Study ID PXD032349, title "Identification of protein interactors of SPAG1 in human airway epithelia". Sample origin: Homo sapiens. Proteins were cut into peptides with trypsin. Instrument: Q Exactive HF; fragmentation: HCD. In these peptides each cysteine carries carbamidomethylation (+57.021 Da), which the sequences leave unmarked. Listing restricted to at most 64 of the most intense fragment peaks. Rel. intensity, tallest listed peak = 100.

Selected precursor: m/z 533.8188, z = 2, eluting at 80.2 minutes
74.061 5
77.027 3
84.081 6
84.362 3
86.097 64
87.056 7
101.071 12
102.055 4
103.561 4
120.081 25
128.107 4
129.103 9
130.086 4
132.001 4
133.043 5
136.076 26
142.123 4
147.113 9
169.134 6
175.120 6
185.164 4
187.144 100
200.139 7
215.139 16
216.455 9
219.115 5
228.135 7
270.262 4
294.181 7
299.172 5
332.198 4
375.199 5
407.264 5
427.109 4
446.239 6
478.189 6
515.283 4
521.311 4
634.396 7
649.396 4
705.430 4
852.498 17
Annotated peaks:
ion	m/z
y_1	147.113
y_2	294.181
y_3	407.264
y_4	521.311
y_5	634.396
y_6	705.430
y_7	852.498
b_2	215.139
y_1-H2O	129.103
y_1-NH3	130.086
a_1	74.061
a_2	187.144
int. LN-CO	200.139
int. FA	219.115
int. LN	228.135
int. ALN	299.172
int. LFA	332.198
int. FALN	446.239
imm(K-NH3)	84.081
imm(L/I)	86.097
imm(N)	87.056
imm(F)	120.081
Call: TLFALNLFK
Confidence in the match: 0.99
Also possible: n/a
Elemental formula: C53H83N11O12
Share of listed intensity explained: 73%
Protein: Plasminogen activator inhibitor 2 (SERPINB2, P05120)
Neutral mass: 1065.623 Da
Termini: one end was not made by the enzyme
Stretches of unproven order: T1-L2